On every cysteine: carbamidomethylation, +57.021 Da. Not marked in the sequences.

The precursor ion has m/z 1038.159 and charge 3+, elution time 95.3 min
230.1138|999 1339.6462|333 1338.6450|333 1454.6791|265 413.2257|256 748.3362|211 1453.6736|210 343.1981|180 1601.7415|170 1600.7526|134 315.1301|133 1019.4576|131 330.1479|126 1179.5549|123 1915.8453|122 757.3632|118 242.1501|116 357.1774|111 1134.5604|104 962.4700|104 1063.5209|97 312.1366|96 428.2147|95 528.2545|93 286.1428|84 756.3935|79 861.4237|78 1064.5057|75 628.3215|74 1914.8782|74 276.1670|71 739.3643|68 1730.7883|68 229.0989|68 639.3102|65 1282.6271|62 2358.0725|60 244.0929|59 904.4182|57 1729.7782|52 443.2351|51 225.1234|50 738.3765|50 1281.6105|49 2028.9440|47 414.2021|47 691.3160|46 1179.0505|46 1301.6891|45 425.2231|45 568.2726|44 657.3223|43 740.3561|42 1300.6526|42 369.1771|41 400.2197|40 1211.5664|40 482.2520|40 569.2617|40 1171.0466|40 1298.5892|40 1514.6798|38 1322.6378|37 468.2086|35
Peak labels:
PM internal	229.0989
b2	230.1138
QL internal	242.1501
QD internal	244.0929
y2	276.1670
DAV internal	286.1428
PMT-H2O internal	312.1366
QDA internal	315.1301
PMT internal	330.1479
b3	343.1981
LQD internal	357.1774
TLGQ internal	400.2197
y3	413.2257
QDAV internal	414.2021
LQDA internal	428.2147
PMTL internal	443.2351
y4	528.2545
b5-H2O	568.2726
b5-NH3	569.2617
b6-H2O	639.3102
b6	657.3223
y5	691.3160
b7-H2O	738.3765
b7-NH3	739.3643
y6	748.3362
b7	756.3935
y7	861.4237
y8	962.4700
y9	1063.5209
y19^2	1064.5057
y10	1134.5604
y11	1281.6105
y12	1338.6450
y12+i	1339.6462
Shortlist:
* TQLQDAVPMTLGQEFNGFATTLGYDHTR at M+1 (0.90)
PTMs: none
Chemical formula: C136H207N37O45S
Calculated monoisotopic mass: 3110.4767 Da
Share of listed intensity explained: 65%
Backbone bonds with an ion: 16 of 27
Stretches of unproven order: T1-Q2, Q4-A6, P8-M9, T10-N16, T27-R28

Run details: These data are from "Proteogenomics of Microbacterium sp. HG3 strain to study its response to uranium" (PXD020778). Sample origin: Microbacterium sp. Conditions of this sample: strain: HG3. Digestion: trypsin. For these measurements the instrument was Q Exactive HF.